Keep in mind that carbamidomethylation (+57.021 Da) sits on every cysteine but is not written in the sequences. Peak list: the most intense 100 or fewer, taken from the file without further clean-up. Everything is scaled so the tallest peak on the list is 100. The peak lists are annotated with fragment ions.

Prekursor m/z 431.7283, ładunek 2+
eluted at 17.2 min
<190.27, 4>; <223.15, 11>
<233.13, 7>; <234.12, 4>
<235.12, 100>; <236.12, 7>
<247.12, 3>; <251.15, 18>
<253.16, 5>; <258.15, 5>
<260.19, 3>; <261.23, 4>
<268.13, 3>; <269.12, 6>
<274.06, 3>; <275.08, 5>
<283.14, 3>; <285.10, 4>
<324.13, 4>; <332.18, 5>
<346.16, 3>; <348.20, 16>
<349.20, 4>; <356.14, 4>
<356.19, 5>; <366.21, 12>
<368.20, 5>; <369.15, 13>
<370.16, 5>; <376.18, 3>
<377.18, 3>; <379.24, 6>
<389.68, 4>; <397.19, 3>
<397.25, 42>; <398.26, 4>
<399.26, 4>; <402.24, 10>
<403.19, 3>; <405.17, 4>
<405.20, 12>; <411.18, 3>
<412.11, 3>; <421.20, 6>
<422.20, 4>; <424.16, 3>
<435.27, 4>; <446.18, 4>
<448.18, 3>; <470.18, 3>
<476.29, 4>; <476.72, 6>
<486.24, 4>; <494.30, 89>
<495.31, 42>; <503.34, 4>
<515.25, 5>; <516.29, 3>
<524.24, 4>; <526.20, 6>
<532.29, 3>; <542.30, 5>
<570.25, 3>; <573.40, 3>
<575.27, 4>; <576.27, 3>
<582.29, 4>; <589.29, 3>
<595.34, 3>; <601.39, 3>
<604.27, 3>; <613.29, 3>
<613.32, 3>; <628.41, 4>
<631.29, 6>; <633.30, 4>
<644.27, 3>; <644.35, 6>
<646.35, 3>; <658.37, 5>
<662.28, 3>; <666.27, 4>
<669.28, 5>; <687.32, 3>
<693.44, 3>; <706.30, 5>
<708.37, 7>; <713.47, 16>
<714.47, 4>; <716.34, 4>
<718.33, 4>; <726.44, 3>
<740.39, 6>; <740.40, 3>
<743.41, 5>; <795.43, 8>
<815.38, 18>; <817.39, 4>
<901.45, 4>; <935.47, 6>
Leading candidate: unknown

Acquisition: Sample organism: Mus musculus. Experimental condition: material: spleen macrophages; health: beta-thalassemia; genotype: Hbbth3/+ (heterozygous beta1/beta2 globin deletion). Enzyme: trypsin. Analysis was carried out on timsTOF Pro 2.